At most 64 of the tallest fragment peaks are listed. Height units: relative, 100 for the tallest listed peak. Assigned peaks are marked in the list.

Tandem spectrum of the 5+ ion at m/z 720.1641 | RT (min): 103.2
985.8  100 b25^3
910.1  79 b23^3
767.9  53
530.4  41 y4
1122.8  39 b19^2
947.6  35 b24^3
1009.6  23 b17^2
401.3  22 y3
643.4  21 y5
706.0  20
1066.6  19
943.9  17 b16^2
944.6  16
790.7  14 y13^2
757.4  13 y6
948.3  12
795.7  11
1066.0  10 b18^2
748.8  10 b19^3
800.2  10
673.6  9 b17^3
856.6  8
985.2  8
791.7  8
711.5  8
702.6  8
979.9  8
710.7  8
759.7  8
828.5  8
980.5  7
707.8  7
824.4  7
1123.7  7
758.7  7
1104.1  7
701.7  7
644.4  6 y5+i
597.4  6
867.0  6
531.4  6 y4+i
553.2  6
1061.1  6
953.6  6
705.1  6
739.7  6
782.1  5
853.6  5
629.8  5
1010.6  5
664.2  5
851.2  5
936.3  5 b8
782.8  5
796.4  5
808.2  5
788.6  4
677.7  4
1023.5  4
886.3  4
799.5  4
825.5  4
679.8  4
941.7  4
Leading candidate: ADGEREFMFYRNPSADMLLKPEELNLELIR (prob. 99%)
Chemical formula: C159H250N42O49S2
Theoretical neutral mass: 3595.7803 Da
Matched intensity: 54%
Cleavages seen: 10 of 29
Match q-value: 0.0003
Protein: fructokinase (KIW84_057973, A0A9D4X4P7)
Observed mass: 3595.784 Da

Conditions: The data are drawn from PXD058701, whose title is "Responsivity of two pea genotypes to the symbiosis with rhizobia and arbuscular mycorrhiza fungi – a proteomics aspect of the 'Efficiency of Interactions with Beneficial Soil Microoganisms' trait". The sample was taken from Lathyrus oleraceus. Recorded for this sample: strain: k-3358 (low responsive); material: root; treatment: non-inoculated control; time: 4 weeks growth; medium: non-sterile soil. Proteolytic enzyme: trypsin. The peptide ions were fragmented by CID; the mass spectrometer was LTQ Orbitrap. Fragment tolerance: 0.5 m/z.